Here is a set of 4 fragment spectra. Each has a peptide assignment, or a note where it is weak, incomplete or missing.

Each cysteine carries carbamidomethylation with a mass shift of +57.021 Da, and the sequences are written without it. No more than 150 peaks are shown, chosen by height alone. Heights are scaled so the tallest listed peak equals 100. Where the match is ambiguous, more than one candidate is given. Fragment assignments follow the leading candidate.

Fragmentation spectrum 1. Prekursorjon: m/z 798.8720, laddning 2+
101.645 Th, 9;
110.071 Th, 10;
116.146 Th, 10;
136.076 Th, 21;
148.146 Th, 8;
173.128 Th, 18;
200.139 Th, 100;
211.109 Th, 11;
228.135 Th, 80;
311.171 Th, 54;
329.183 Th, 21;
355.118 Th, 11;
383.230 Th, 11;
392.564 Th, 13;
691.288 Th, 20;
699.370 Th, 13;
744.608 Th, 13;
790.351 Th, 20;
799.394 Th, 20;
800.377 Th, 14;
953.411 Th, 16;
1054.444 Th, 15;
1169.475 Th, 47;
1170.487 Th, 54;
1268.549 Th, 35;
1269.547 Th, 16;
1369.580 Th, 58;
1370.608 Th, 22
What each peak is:
| m/z | ion |
|---|---|
| 136.076 | imm. Y |
| 200.139 | a2 |
| 211.109 | b2-17 |
| 228.135 | b2 |
| 311.171 | b3-18 |
| 329.183 | b3 |
| 691.288 | y6 |
| 790.351 | y7 |
| 953.411 | y8 |
| 1054.444 | y9 |
| 1169.475 | y10 |
| 1170.487 | y10+i |
| 1268.549 | y11 |
| 1269.547 | y11+i |
| 1369.580 | y12 |
Leading candidate: NLTVDTYVNEN(+0.98)GEK (confidence 65%); alternatively NLTVDTYVN(+0.98)ENGEK (confidence 20%)
Positional isomers that this scan does not fully resolve.
From protein: Protein-glutamine gamma-glutamyltransferase 4 (TGM4, P49221)

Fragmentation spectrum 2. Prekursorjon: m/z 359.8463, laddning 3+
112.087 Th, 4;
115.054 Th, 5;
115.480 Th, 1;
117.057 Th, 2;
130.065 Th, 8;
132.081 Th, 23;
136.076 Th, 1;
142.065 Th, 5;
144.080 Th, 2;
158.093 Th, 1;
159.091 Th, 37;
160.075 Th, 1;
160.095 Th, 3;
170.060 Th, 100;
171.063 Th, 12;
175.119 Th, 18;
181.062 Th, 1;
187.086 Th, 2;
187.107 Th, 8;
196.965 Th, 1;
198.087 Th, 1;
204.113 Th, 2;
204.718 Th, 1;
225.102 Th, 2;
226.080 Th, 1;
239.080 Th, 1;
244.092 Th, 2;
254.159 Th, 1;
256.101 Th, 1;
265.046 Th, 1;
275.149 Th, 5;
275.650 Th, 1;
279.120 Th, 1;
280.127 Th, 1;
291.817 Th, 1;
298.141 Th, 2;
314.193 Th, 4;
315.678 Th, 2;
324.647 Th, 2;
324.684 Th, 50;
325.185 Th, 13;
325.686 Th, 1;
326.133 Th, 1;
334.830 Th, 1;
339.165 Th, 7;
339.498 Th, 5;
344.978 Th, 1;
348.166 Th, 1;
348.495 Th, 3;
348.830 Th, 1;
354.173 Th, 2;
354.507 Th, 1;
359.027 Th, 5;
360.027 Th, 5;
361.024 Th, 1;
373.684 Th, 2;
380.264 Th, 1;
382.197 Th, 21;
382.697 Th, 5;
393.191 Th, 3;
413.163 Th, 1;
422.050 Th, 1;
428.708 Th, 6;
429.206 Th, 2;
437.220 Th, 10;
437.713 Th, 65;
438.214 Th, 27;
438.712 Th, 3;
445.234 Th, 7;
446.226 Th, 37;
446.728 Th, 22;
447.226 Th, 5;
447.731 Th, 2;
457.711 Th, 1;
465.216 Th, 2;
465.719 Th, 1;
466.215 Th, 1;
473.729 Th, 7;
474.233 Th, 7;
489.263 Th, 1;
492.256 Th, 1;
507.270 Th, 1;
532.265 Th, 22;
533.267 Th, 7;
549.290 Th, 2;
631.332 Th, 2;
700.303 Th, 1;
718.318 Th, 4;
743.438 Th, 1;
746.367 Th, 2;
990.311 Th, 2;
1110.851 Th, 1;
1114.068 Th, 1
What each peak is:
| m/z | ion |
|---|---|
| 112.087 | imm. R-17 |
| 158.093 | y1-17 |
| 159.091 | imm. W |
| 160.095 | imm. W+i |
| 175.119 | y1 |
| 187.107 | int. VS |
| 244.092 | int. QD |
| 275.149 | y4(2+) |
| 275.650 | y4(2+)+i |
| 314.193 | y2-17 |
| 315.678 | y5-18(2+) |
| 324.684 | y5(2+) |
| 325.185 | y5(2+)+i |
| 325.686 | y5(2+)+2i |
| 354.173 | prec-17(3+) |
| 354.507 | prec-17(3+)+i |
| 373.684 | y6-17(2+) |
| 382.197 | y6(2+) |
| 382.697 | y6(2+)+i |
| 437.220 | y7-18(2+) |
| 437.713 | y7-17(2+) |
| 438.214 | y7-17(2+)+i |
| 438.712 | y7-17(2+)+2i |
| 445.234 | y3-17 |
| 446.226 | y7(2+) |
| 446.728 | y7(2+)+i |
| 447.226 | y7(2+)+2i |
| 447.731 | y7(2+)+3i |
| 532.265 | y4-17 |
| 533.267 | y4-17+i |
| 549.290 | y4 |
| 631.332 | y5-17 |
| 746.367 | y6-17 |
Leading candidate: WQDVSMRR (confidence 99%)
Chemical formula: C45H72N16O13S; Precursor error: -1.4 ppm; From protein: Histo-blood group ABO system transferase (ABO, P16442)

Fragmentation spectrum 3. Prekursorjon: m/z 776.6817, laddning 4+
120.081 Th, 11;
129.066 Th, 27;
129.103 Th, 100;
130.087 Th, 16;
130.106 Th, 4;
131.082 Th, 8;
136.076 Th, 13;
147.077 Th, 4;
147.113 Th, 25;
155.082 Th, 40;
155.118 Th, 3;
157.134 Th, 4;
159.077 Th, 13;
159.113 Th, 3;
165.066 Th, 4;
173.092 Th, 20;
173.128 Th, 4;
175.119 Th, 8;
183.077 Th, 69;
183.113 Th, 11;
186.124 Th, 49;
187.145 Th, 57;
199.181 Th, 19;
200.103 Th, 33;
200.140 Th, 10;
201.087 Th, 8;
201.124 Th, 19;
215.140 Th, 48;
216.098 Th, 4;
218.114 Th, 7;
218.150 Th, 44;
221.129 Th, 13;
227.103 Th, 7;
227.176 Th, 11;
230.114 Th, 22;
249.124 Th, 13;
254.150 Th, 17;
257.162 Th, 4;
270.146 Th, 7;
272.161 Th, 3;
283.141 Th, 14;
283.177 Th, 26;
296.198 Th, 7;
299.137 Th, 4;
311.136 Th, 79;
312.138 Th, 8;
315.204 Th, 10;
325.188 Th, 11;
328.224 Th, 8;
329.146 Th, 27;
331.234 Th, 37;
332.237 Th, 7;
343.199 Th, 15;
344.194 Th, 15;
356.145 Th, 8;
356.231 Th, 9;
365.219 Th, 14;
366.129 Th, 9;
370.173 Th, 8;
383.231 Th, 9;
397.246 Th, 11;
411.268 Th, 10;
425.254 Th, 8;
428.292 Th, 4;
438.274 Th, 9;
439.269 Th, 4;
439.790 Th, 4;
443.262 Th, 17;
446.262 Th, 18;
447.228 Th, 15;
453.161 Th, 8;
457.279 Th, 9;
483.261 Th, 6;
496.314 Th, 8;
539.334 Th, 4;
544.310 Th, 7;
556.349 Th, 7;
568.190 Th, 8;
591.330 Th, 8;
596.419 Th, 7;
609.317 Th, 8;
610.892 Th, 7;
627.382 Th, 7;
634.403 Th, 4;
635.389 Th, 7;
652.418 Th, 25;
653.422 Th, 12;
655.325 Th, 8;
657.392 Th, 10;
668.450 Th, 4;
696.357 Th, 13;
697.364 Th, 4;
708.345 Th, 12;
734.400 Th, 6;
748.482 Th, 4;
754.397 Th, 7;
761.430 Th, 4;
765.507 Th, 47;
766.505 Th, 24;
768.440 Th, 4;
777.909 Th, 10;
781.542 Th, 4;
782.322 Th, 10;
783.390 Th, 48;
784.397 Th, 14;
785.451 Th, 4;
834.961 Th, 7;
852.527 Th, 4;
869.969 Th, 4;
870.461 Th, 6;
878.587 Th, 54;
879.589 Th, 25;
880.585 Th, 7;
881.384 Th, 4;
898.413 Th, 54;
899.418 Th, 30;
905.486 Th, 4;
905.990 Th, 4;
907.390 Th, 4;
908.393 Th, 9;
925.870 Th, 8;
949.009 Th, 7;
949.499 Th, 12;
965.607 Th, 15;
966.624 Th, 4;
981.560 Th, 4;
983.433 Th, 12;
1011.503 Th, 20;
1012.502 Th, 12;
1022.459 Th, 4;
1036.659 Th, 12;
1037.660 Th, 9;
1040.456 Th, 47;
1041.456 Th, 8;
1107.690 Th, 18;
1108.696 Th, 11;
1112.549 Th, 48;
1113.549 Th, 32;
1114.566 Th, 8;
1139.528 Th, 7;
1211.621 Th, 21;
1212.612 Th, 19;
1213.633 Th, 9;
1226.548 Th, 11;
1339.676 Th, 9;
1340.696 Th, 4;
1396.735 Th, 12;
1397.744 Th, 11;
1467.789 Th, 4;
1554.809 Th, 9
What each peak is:
| m/z | ion |
|---|---|
| 129.103 | y1-18 |
| 130.087 | y1-17 |
| 130.106 | y1-18+i |
| 136.076 | imm. Y |
| 147.113 | y1 |
| 173.092 | a2 |
| 183.077 | b2-18 |
| 200.140 | y2-18 |
| 201.087 | b2 |
| 201.124 | y2-17 |
| 216.098 | int. SAG |
| 218.150 | y2 |
| 230.114 | int. SAA |
| 254.150 | int. LSA-18 |
| 257.162 | int. AGK |
| 272.161 | int. LSA |
| 283.141 | int. QPG |
| 283.177 | int. PGK |
| 311.136 | b3-18 |
| 312.138 | b3-18+i |
| 329.146 | b3 |
| 331.234 | y3 |
| 332.237 | y3+i |
| 343.199 | int. LSAA |
| 344.194 | int. SAGK |
| 356.231 | int. AGKV |
| 365.219 | b10(3+) |
| 366.129 | int. SYD |
| 446.262 | y4 |
| 453.161 | int. DSSY |
| 539.334 | int. PGKKQ |
| 652.418 | int. PGKKQL |
| 653.422 | int. PGKKQL+i |
| 696.357 | y6 |
| 697.364 | y6+i |
| 783.390 | y7 |
| 784.397 | y7+i |
| 869.969 | y17(2+) |
| 881.384 | y8-17 |
| 898.413 | y8 |
| 899.418 | y8+i |
| 905.486 | y18(2+) |
| 905.990 | y18(2+)+i |
| 949.009 | y19(2+) |
| 1011.503 | y9 |
| 1012.502 | y9+i |
| 1112.549 | y10 |
| 1113.549 | y10+i |
| 1211.621 | y11 |
| 1396.735 | y13 |
| 1397.744 | y13+i |
| 1554.809 | y15 |
Leading candidate: EAQPGKKQLLLSAALSAGKVTIDSSYDIAK as its M+1 isotope (confidence 75%); alternatively EAQPGKKQ(+0.98)LLLSAALSAGKVTIDSSYDIAK (confidence 15%)
Either deamidation, or the instrument picked a heavier isotope.
From protein: Chitinase-3-like protein 1 (CHI3L1, P36222)

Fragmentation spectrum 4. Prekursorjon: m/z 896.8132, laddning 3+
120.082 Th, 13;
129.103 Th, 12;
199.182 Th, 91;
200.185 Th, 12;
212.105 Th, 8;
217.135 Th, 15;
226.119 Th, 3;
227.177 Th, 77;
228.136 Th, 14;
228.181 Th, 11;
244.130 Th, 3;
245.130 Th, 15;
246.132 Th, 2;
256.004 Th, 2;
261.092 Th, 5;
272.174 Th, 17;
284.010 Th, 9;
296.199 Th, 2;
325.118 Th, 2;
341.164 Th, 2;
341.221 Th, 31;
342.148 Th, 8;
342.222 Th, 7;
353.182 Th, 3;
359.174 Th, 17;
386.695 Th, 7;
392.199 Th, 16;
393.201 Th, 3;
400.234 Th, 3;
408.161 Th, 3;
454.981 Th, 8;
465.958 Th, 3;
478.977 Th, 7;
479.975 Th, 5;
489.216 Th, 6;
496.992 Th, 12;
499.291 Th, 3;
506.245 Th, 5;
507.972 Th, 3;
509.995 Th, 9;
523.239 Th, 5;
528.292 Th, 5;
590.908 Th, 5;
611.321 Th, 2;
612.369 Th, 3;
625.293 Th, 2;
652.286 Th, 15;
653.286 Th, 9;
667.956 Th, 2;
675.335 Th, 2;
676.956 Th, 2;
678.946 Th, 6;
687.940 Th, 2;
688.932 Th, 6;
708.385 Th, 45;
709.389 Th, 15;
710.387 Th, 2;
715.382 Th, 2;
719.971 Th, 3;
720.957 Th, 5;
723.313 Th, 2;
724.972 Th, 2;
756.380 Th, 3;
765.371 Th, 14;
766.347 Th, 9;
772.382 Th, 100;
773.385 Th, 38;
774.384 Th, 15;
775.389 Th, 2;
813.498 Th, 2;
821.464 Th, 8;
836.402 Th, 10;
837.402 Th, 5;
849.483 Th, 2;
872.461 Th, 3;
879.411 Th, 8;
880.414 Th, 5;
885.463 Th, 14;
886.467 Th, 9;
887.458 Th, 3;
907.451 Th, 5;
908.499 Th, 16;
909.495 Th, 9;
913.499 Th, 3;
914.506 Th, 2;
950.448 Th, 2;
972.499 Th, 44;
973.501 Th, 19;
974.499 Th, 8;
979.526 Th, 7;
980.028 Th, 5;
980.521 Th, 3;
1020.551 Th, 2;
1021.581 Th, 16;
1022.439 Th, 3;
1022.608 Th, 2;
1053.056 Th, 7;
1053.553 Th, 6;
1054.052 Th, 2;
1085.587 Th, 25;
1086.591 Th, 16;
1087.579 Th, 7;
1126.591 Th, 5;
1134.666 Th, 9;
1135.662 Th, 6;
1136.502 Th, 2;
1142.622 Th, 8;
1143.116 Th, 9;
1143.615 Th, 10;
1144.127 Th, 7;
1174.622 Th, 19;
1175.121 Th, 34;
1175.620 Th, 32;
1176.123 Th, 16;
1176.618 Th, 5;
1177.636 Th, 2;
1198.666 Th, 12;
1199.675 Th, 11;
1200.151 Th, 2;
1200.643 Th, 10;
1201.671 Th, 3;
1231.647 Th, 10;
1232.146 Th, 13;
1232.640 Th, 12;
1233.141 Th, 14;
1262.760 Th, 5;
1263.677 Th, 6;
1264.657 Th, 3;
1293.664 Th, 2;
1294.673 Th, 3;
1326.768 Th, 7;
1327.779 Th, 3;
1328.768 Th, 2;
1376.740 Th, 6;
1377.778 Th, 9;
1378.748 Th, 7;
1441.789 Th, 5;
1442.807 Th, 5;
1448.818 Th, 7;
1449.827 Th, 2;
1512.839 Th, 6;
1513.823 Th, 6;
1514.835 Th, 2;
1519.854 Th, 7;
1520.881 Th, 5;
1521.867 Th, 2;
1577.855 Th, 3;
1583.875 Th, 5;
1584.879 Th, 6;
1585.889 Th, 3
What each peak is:
| m/z | ion |
|---|---|
| 120.082 | imm. F |
| 199.182 | a2 |
| 200.185 | a2+i |
| 212.105 | int. NP |
| 217.135 | int. PF-28 |
| 226.119 | int. QP |
| 227.177 | b2 |
| 228.136 | int. LN |
| 228.181 | b2+i |
| 244.130 | int. DK |
| 245.130 | int. PF |
| 246.132 | int. PF+i |
| 261.092 | int. ME |
| 272.174 | y2 |
| 341.221 | b3 |
| 342.222 | b3+i |
| 359.174 | int. NPF |
| 386.695 | y6(2+) |
| 392.199 | int. PFF |
| 393.201 | int. PFF+i |
| 400.234 | y3 |
| 408.161 | int. FME |
| 506.245 | int. NPFF |
| 523.239 | int. PFFM |
| 528.292 | y4 |
| 652.286 | int. PFFME |
| 653.286 | int. PFFME+i |
| 675.335 | y5 |
| 708.385 | y6-64 |
| 709.389 | y6-64+i |
| 710.387 | y6-64+2i |
| 715.382 | b6-17 |
| 765.371 | int. PFFMEI |
| 772.382 | y6 |
| 773.385 | y6+i |
| 774.384 | y6+2i |
| 775.389 | y6+3i |
| 821.464 | y7-64 |
| 885.463 | y7 |
| 886.467 | y7+i |
| 908.499 | y8-64 |
| 909.495 | y8-64+i |
| 913.499 | y16(2+) |
| 972.499 | y8 |
| 973.501 | y8+i |
| 974.499 | y8+2i |
| 1021.581 | y9-64 |
| 1085.587 | y9 |
| 1086.591 | y9+i |
| 1087.579 | b9-18 |
| 1134.666 | y10-64 |
| 1135.662 | y10-64+i |
| 1142.622 | y20-64(2+) |
| 1143.116 | y20-64(2+)+i |
| 1143.615 | y20-64(2+)+2i |
| 1174.622 | y20(2+) |
| 1175.121 | y20(2+)+i |
| 1175.620 | y20(2+)+2i |
| 1176.123 | y20(2+)+3i |
| 1198.666 | y10 |
| 1199.675 | y10+i |
| 1200.151 | b21-18(2+) |
| 1200.643 | b21-17(2+) |
| 1231.647 | y21(2+) |
| 1232.146 | y21(2+)+i |
| 1232.640 | y21(2+)+2i |
| 1233.141 | y21(2+)+3i |
| 1262.760 | y11-64 |
| 1326.768 | y11 |
| 1327.779 | y11+i |
| 1441.789 | y12 |
| 1512.839 | y13 |
| 1583.875 | y14 |
| 1584.879 | y14+i |
| 1585.889 | y14+2i |
Leading candidate: ILNPFFMEIAADKLLSLPM(+15.99)QQPR (confidence 99%)
Chemical formula: C123H198N30O33S2; Precursor error: -0.0 ppm; From protein: CMP-N-acetylneuraminate-beta-galactosamide-alpha-2,3-sialyltransferase 4 (ST3GAL4, Q11206)

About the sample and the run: This one is from Homo sapiens. Digestion: trypsin. Fragmentation = HCD.